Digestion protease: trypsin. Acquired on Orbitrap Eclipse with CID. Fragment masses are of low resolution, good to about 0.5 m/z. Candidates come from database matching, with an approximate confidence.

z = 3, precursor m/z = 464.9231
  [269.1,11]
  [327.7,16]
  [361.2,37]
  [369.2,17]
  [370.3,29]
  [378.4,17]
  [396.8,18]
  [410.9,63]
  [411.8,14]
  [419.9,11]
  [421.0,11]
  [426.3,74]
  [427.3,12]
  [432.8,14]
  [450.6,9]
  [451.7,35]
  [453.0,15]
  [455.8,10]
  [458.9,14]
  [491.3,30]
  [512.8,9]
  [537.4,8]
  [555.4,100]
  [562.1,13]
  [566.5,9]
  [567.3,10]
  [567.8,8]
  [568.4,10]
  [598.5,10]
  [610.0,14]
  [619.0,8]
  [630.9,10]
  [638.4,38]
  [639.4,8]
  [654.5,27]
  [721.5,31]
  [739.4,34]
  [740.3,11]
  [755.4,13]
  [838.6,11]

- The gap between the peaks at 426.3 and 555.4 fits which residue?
  The gap amounts to 129.1; the matching residue is glutamate (E) at residue mass 129.0.

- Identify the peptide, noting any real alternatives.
  [TMTpro]-SVFTVEGGHR - secure

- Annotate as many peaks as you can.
  555.4 -> y_5; 426.3 -> y_4; 410.9 -> b_5-H2O 2+; 638.4 -> b_3; 451.7 -> y_8 2+; 739.4 -> b_4; 721.5 -> b_4-H2O; 491.3 -> b_2; 369.2 -> y_3; 378.4 -> y_7 2+; 327.7 -> y_6 2+; 458.9 -> parent-H2O 3+; 610.0 -> b_9 2+; 755.4 -> y_7; 427.3 -> y_4 13C; 419.9 -> b_5 2+; 838.6 -> b_5; 740.3 -> b_4 13C; 512.8 -> b_7 2+; 639.4 -> b_3 13C; 537.4 -> y_5-H2O

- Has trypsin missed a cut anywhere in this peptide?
  No site was missed.